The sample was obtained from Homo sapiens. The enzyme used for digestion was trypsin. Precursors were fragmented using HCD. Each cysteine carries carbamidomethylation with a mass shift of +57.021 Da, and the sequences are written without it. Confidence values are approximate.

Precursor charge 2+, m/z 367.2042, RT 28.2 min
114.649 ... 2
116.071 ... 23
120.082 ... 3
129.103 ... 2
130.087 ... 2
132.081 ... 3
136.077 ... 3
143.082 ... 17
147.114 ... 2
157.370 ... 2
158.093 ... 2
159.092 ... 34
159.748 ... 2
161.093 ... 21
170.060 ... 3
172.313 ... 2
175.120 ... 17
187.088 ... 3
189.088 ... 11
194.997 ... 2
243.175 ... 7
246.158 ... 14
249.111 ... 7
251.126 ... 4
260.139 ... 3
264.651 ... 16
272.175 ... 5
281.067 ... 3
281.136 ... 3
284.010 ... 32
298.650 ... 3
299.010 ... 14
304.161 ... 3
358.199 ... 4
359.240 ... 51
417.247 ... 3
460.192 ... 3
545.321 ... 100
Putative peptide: STWLAR
Conf.: highly likely
PTMs: none
Elemental formula: C33H52N10O9
Backbone bonds with an ion: 4 of 5
Protein match: Beta-1,3-galactosyltransferase 6 (B3GALT6, Q96L58)
Position in protein: 78-83
Organism: Homo sapiens
Peak assignments: 158.093 (y1-NH3) | 159.092 (immonium W) | 161.093 (a2) | 175.120 (y1) | 189.088 (b2) | 246.158 (y2) | 264.651 (y4-NH3++) | 358.199 (precursor-H2O++) | 359.240 (y3) | 545.321 (y4)